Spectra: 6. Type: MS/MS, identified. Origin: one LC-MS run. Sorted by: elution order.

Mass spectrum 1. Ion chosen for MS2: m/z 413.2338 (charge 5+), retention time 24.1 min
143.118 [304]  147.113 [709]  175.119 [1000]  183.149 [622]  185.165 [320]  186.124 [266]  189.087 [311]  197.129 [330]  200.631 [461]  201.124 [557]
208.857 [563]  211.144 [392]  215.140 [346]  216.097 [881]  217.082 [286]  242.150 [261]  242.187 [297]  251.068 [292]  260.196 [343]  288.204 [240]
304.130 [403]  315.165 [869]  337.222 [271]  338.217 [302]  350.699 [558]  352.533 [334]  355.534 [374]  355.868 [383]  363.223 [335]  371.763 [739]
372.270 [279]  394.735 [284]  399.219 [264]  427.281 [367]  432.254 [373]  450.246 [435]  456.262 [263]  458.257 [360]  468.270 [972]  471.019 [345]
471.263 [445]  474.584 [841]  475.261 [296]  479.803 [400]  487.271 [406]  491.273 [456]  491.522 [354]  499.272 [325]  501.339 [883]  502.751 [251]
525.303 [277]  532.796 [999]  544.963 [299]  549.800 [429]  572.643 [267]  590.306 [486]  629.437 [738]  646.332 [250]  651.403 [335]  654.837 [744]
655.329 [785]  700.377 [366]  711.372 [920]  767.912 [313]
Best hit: TNVIPIIEDARHPHKYR selected as M+3
ID confidence: 99%
Peak identities:
143.118 [304](none)  147.113 [709](none)  175.119 [1000](y1)  183.149 [622](none)  185.165 [320](none)  186.124 [266](none)  189.087 [311](none)  197.129 [330](none)  200.631 [461](none)  201.124 [557](none)
208.857 [563](none)  211.144 [392](none)  215.140 [346](none)  216.097 [881](b2)  217.082 [286](none)  242.150 [261](none)  242.187 [297](none)  251.068 [292](none)  260.196 [343](none)  288.204 [240](none)
304.130 [403](none)  315.165 [869](b3)  337.222 [271](none)  338.217 [302](none)  350.699 [558](y5++)  352.533 [334](none)  355.534 [374](y8+++)  355.868 [383](y8+++ M+1)  363.223 [335](none)  371.763 [739](none)
372.270 [279](none)  394.735 [284](none)  399.219 [264](none)  427.281 [367](none)  432.254 [373](none)  450.246 [435](none)  456.262 [263](none)  458.257 [360](none)  468.270 [972](none)  471.019 [345](none)
471.263 [445](none)  474.584 [841](y11+++)  475.261 [296](none)  479.803 [400](none)  487.271 [406](none)  491.273 [456](none)  491.522 [354](none)  499.272 [325](none)  501.339 [883](none)  502.751 [251](none)
525.303 [277](b5)  532.796 [999](y8++)  544.963 [299](none)  549.800 [429](none)  572.643 [267](none)  590.306 [486](y9++)  629.437 [738](none)  646.332 [250](none)  651.403 [335](none)  654.837 [744](y10++)
655.329 [785](none)  700.377 [366](none)  711.372 [920](y11++)  767.912 [313](y12++)

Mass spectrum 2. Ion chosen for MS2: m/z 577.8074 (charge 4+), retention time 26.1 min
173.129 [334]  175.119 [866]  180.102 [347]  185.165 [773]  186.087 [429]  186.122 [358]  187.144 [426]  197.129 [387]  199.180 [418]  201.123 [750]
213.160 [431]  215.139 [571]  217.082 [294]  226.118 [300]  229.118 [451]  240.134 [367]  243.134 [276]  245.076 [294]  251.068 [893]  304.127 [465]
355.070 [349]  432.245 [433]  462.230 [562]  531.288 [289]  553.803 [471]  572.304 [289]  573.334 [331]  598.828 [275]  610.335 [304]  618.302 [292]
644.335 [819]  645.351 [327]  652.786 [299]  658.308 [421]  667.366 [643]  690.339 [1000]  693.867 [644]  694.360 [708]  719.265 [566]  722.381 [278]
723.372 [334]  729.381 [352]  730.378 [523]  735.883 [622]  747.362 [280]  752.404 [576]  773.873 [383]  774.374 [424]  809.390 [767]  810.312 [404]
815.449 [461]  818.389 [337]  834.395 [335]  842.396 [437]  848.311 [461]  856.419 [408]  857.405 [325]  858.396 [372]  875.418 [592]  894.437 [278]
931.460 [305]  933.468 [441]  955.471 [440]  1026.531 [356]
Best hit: VIGAKDHASVQLNVGQIDETGR selected as M+1
ID confidence: 90%
Peak identities:
173.129 [334](none)  175.119 [866](y1)  180.102 [347](none)  185.165 [773](a2)  186.087 [429](none)  186.122 [358](none)  187.144 [426](none)  197.129 [387](none)  199.180 [418](none)  201.123 [750](none)
213.160 [431](b2)  215.139 [571](none)  217.082 [294](none)  226.118 [300](none)  229.118 [451](none)  240.134 [367](none)  243.134 [276](none)  245.076 [294](none)  251.068 [893](none)  304.127 [465](none)
355.070 [349](none)  432.245 [433](none)  462.230 [562](y4)  531.288 [289](none)  553.803 [471](b11++)  572.304 [289](none)  573.334 [331](none)  598.828 [275](none)  610.335 [304](b12++)  618.302 [292](none)
644.335 [819](none)  645.351 [327](none)  652.786 [299](none)  658.308 [421](none)  667.366 [643](b13++)  690.339 [1000](y6)  693.867 [644](none)  694.360 [708](none)  719.265 [566](none)  722.381 [278](none)
723.372 [334](none)  729.381 [352](none)  730.378 [523](none)  735.883 [622](none)  747.362 [280](none)  752.404 [576](none)  773.873 [383](none)  774.374 [424](none)  809.390 [767](none)  810.312 [404](none)
815.449 [461](none)  818.389 [337](y7)  834.395 [335](none)  842.396 [437](none)  848.311 [461](none)  856.419 [408](none)  857.405 [325](y8-H2O)  858.396 [372](y8-NH3)  875.418 [592](y8)  894.437 [278](none)
931.460 [305](none)  933.468 [441](none)  955.471 [440](none)  1026.531 [356](none)

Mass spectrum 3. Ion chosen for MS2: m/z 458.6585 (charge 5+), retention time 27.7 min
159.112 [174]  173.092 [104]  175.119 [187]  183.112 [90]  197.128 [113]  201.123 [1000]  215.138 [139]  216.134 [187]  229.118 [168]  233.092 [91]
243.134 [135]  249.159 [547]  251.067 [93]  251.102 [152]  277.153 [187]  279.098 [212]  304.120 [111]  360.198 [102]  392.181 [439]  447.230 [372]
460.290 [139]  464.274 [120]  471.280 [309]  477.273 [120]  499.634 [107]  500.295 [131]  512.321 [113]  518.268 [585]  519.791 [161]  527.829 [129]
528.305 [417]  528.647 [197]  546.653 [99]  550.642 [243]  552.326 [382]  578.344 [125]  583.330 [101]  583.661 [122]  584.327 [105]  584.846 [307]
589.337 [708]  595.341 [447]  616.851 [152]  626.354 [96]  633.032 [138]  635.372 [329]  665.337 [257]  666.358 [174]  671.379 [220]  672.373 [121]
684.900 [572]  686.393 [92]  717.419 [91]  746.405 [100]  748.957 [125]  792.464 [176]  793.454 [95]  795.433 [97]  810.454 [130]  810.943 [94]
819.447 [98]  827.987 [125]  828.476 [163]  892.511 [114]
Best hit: LYDIEASKVNTLIRPDGQKK selected as M+1
ID confidence: 99%
Peak identities:
159.112 [174](none)  173.092 [104](none)  175.119 [187](none)  183.112 [90](none)  197.128 [113](none)  201.123 [1000](none)  215.138 [139](none)  216.134 [187](none)  229.118 [168](none)  233.092 [91](none)
243.134 [135](none)  249.159 [547](a2)  251.067 [93](none)  251.102 [152](none)  277.153 [187](b2)  279.098 [212](none)  304.120 [111](none)  360.198 [102](none)  392.181 [439](b3)  447.230 [372](none)
460.290 [139](y4)  464.274 [120](none)  471.280 [309](y8++)  477.273 [120](none)  499.634 [107](y13+++)  500.295 [131](none)  512.321 [113](none)  518.268 [585](none)  519.791 [161](none)  527.829 [129](y9++)
528.305 [417](none)  528.647 [197](y14+++)  546.653 [99](none)  550.642 [243](none)  552.326 [382](y15+++)  578.344 [125](y10++)  583.330 [101](none)  583.661 [122](none)  584.327 [105](none)  584.846 [307](none)
589.337 [708](none)  595.341 [447](y16+++)  616.851 [152](none)  626.354 [96](y11-H2O++)  633.032 [138](y17+++)  635.372 [329](y11++)  665.337 [257](none)  666.358 [174](none)  671.379 [220](y18+++)  672.373 [121](y6)
684.900 [572](y12++)  686.393 [92](none)  717.419 [91](none)  746.405 [100](none)  748.957 [125](y13++)  792.464 [176](y14++)  793.454 [95](none)  795.433 [97](none)  810.454 [130](y7-H2O)  810.943 [94](none)
819.447 [98](none)  827.987 [125](y15++)  828.476 [163](y7)  892.511 [114](y16++)

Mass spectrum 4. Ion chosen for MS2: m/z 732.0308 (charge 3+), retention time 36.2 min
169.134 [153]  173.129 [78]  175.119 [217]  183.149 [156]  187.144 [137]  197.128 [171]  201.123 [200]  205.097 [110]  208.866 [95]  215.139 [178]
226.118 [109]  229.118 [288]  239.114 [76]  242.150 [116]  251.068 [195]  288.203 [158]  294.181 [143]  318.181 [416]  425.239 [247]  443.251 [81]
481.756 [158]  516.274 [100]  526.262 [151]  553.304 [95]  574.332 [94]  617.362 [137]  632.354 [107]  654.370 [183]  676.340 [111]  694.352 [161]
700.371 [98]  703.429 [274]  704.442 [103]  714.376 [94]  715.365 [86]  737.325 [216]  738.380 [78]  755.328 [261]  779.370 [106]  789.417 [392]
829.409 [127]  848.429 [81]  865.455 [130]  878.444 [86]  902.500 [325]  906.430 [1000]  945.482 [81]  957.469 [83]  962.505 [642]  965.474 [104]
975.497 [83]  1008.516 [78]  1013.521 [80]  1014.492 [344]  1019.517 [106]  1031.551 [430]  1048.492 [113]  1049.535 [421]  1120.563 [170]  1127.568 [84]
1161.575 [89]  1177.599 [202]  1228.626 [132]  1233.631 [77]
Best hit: THTQDATPITLGQEFSGYVK selected as M+1
ID confidence: 90%
Peak identities:
169.134 [153](none)  173.129 [78](none)  175.119 [217](none)  183.149 [156](none)  187.144 [137](none)  197.128 [171](none)  201.123 [200](none)  205.097 [110](none)  208.866 [95](none)  215.139 [178](none)
226.118 [109](none)  229.118 [288](none)  239.114 [76](b2)  242.150 [116](none)  251.068 [195](none)  288.203 [158](none)  294.181 [143](none)  318.181 [416](none)  425.239 [247](none)  443.251 [81](none)
481.756 [158](none)  516.274 [100](none)  526.262 [151](none)  553.304 [95](y5)  574.332 [94](none)  617.362 [137](none)  632.354 [107](none)  654.370 [183](none)  676.340 [111](none)  694.352 [161](none)
700.371 [98](y6)  703.429 [274](none)  704.442 [103](none)  714.376 [94](none)  715.365 [86](none)  737.325 [216](b7-H2O)  738.380 [78](none)  755.328 [261](b7)  779.370 [106](none)  789.417 [392](none)
829.409 [127](y7)  848.429 [81](none)  865.455 [130](none)  878.444 [86](none)  902.500 [325](none)  906.430 [1000](none)  945.482 [81](none)  957.469 [83](y8)  962.505 [642](none)  965.474 [104](b9)
975.497 [83](none)  1008.516 [78](none)  1013.521 [80](none)  1014.492 [344](y9)  1019.517 [106](none)  1031.551 [430](none)  1048.492 [113](b10-H2O)  1049.535 [421](none)  1120.563 [170](none)  1127.568 [84](y10)
1161.575 [89](b11-H2O)  1177.599 [202](none)  1228.626 [132](y11)  1233.631 [77](none)

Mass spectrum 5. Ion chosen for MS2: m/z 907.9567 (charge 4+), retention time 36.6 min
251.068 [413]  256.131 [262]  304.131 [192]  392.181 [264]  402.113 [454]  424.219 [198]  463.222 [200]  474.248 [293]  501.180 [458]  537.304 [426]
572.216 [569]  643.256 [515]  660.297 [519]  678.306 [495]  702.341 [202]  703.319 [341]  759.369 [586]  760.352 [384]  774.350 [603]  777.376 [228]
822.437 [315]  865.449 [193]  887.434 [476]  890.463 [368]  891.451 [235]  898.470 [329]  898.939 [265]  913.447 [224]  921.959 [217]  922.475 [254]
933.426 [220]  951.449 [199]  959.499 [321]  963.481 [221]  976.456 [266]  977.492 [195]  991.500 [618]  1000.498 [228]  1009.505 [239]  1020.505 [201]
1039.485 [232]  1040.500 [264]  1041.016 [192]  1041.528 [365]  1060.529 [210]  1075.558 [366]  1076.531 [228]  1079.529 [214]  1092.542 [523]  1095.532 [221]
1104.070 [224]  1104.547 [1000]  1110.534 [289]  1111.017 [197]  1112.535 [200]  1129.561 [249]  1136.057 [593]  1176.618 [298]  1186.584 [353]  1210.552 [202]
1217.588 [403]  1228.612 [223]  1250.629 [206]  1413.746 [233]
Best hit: PGTPAIGIDLGTTYSCVGVM[+15.9949]QHGKVEIIANDQGNR selected as M+1
ID confidence: 90%
Peak identities:
251.068 [413](none)  256.131 [262](b3)  304.131 [192](internal GVM[+15.9949])  392.181 [264](none)  402.113 [454](none)  424.219 [198](b5)  463.222 [200](none)  474.248 [293](y4)  501.180 [458](none)  537.304 [426](b6)
572.216 [569](none)  643.256 [515](none)  660.297 [519](none)  678.306 [495](none)  702.341 [202](none)  703.319 [341](y6)  759.369 [586](none)  760.352 [384](none)  774.350 [603](y7)  777.376 [228](none)
822.437 [315](b9)  865.449 [193](none)  887.434 [476](y8)  890.463 [368](none)  891.451 [235](none)  898.470 [329](none)  898.939 [265](none)  913.447 [224](y16++)  921.959 [217](none)  922.475 [254](none)
933.426 [220](none)  951.449 [199](none)  959.499 [321](y18-CH4SO++)  963.481 [221](none)  976.456 [266](none)  977.492 [195](none)  991.500 [618](y18++)  1000.498 [228](none)  1009.505 [239](none)  1020.505 [201](none)
1039.485 [232](none)  1040.500 [264](none)  1041.016 [192](none)  1041.528 [365](none)  1060.529 [210](none)  1075.558 [366](none)  1076.531 [228](none)  1079.529 [214](none)  1092.542 [523](y20++)  1095.532 [221](none)
1104.070 [224](none)  1104.547 [1000](none)  1110.534 [289](none)  1111.017 [197](none)  1112.535 [200](y10-NH3)  1129.561 [249](y10)  1136.057 [593](y21++)  1176.618 [298](b13-H2O)  1186.584 [353](none)  1210.552 [202](none)
1217.588 [403](y22++)  1228.612 [223](none)  1250.629 [206](none)  1413.746 [233](y13)

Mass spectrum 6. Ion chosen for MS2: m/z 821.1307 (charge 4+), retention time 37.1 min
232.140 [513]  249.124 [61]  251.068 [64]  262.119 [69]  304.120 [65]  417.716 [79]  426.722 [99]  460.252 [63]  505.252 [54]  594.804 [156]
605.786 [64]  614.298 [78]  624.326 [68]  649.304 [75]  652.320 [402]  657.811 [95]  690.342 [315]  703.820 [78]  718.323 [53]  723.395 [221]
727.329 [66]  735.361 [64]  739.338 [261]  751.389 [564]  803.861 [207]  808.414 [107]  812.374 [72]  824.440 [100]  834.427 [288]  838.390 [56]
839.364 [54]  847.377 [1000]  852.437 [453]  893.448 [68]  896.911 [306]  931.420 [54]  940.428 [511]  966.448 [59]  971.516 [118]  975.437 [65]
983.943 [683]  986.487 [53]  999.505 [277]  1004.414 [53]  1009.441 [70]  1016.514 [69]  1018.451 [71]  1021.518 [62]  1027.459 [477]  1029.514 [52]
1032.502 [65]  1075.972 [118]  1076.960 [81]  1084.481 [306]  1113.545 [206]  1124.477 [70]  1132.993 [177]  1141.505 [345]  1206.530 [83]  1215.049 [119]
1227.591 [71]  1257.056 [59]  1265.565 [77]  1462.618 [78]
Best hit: SRGFGFVTFNNSSSVSEACDRLNDTELDGR selected as M+1
ID confidence: 90%
Peak identities:
232.140 [513](y2)  249.124 [61](internal TF)  251.068 [64](none)  262.119 [69](internal FN)  304.120 [65](none)  417.716 [79](b8-H2O++)  426.722 [99](b8++)  460.252 [63](y4)  505.252 [54](b5)  594.804 [156](y10++)
605.786 [64](b11-NH3++)  614.298 [78](b11++)  624.326 [68](a6)  649.304 [75](b12-NH3++)  652.320 [402](b6)  657.811 [95](b12++)  690.342 [315](y6)  703.820 [78](y12++)  718.323 [53](none)  723.395 [221](a7)
727.329 [66](none)  735.361 [64](none)  739.338 [261](y13++)  751.389 [564](b7)  803.861 [207](y14++)  808.414 [107](none)  812.374 [72](none)  824.440 [100](a8)  834.427 [288](b8-H2O)  838.390 [56](none)
839.364 [54](none)  847.377 [1000](y15++)  852.437 [453](b8)  893.448 [68](none)  896.911 [306](y16++)  931.420 [54](y17-H2O++)  940.428 [511](y17++)  966.448 [59](none)  971.516 [118](a9)  975.437 [65](y18-NH3++)
983.943 [683](y18++)  986.487 [53](none)  999.505 [277](b9)  1004.414 [53](none)  1009.441 [70](none)  1016.514 [69](none)  1018.451 [71](y19-H2O++)  1021.518 [62](none)  1027.459 [477](y19++)  1029.514 [52](none)
1032.502 [65](y9)  1075.972 [118](y20-NH3++)  1076.960 [81](none)  1084.481 [306](y20++)  1113.545 [206](b10)  1124.477 [70](none)  1132.993 [177](y21-NH3++)  1141.505 [345](y21++)  1206.530 [83](y22-NH3++)  1215.049 [119](none)
1227.591 [71](b11)  1257.056 [59](y23-NH3++)  1265.565 [77](y23++)  1462.618 [78](none)

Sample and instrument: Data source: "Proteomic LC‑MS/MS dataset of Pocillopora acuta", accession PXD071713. The biological material was derived from Pocillopora acuta. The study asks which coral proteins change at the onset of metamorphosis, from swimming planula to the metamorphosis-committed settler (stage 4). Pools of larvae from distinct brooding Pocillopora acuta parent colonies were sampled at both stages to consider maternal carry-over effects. Experimental condition: material: whole larvae (pool of 10); time: planula larva. Digestion: trypsin. Run on Q Exactive HF, fragmented with HCD.